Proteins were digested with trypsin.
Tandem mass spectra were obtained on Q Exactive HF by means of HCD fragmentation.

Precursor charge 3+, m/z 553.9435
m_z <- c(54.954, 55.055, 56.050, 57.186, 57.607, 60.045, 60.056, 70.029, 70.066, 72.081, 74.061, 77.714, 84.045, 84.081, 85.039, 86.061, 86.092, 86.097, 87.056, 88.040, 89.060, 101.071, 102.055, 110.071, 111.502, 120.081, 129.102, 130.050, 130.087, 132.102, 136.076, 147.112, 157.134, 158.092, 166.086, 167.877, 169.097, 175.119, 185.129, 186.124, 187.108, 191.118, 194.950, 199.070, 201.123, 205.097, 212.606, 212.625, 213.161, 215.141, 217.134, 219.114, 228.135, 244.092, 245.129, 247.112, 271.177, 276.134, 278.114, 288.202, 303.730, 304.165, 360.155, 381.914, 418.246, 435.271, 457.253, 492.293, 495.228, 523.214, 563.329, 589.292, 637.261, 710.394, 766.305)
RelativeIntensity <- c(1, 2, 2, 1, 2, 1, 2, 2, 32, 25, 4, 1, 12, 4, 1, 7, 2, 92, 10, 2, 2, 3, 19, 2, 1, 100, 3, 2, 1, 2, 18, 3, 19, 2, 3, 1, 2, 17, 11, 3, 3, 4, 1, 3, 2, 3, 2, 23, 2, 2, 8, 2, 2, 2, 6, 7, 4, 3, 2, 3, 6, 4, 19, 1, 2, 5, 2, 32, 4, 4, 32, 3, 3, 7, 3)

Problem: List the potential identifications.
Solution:
1) LAPFDYNEFAGFLR, 99%

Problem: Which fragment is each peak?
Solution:
- immonium F, 120.081
- immonium L/I, 86.097
- y4, 492.293
- y5, 563.329
- immonium P, 70.066
- PFD internal, 360.155
- immonium E, 102.055
- a2, 157.134
- immonium Y, 136.076
- y1, 175.119
- immonium E-H2O, 84.045
- b2, 185.129
- immonium N, 87.056
- PF-CO internal, 217.134
- y6, 710.394
- PF internal, 245.129
- y3, 435.271
- y2-NH3, 271.177
- FA-CO internal, 191.118
- y2, 288.202
- PFDYN internal, 637.261
- FAG internal, 276.134
- GF internal, 205.097
- PFDYNE internal, 766.305
- YN internal, 278.114
- AP internal, 169.097
- immonium D, 88.040
- NE internal, 244.092
- FA internal, 219.114
- y1-NH3, 158.092
- y3-NH3, 418.246

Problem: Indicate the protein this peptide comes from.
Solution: Metaphase chromosome protein 1 (R53137_KAKDMLNK_01022, A0ABN9YX86), residues 27 to 40 (other genes whose proteins hold it: 1).